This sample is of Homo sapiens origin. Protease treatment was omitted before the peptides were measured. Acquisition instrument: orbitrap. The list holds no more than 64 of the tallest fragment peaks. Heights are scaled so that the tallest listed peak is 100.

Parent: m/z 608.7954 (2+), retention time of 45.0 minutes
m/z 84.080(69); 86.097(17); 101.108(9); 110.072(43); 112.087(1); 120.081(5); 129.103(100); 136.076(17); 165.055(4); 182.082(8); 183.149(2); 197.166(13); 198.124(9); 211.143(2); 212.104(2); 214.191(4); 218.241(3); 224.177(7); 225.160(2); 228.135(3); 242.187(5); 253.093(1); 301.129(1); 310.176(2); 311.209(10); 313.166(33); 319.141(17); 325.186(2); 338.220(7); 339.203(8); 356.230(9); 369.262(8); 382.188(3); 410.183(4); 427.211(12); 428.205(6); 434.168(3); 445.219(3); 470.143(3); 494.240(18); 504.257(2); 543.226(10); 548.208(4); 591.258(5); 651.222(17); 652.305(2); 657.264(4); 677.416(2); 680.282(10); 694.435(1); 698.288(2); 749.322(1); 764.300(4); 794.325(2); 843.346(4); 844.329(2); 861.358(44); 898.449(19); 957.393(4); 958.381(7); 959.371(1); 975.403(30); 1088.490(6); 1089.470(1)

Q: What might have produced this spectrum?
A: KINPICNDHY
Match confidence: firm
Other possibilities: none

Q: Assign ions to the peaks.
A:
| m/z | ion |
|---|---|
| 84.08 | K-NH3 immonium |
| 86.10 | L/I immonium |
| 101.11 | a(1)+ |
| 110.07 | H immonium |
| 136.08 | Y immonium |
| 182.08 | y(1)+ |
| 183.15 | int PI-CO |
| 211.14 | int PI |
| 212.10 | int NP |
| 214.19 | a(2)+ |
| 224.18 | b(2)-H2O+ |
| 225.16 | b(2)-NH3+ |
| 228.14 | int IN |
| 242.19 | b(2)+ |
| 253.09 | int DH |
| 301.13 | y(2)-H2O+ |
| 319.14 | y(2)+ |
| 325.19 | int INP |
| 338.22 | b(3)-H2O+ |
| 339.20 | b(3)-NH3+ |
| 356.23 | b(3)+ |
| 434.17 | y(3)+ |
| 470.14 | int CNDH |
| 543.23 | int PICND |
| 548.21 | y(4)+ |
| 651.22 | y(5)+ |
| 680.28 | int PICNDH |
| 764.30 | y(6)+ |
| 843.35 | y(7)-H2O+ |
| 844.33 | y(7)-NH3+ |
| 861.36 | y(7)+ |
| 898.45 | b(8)+ |
| 957.39 | y(8)-H2O+ |
| 958.38 | y(8)-NH3+ |
| 975.40 | y(8)+ |
| 1088.49 | y(9)+ |

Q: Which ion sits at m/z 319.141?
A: m/z 319.141 is assigned as y(2)+, that is, the last 2 residues (HY), charge 1+.

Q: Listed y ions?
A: y1, y2, y3, y4, y5, y6, y7, y8 and y9.

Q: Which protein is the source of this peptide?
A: Lymphokine-activated killer T-cell-originated protein kinase (PBK, Q96KB5), residues 65 to 74.

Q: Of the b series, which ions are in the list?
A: b2, b3 and b8.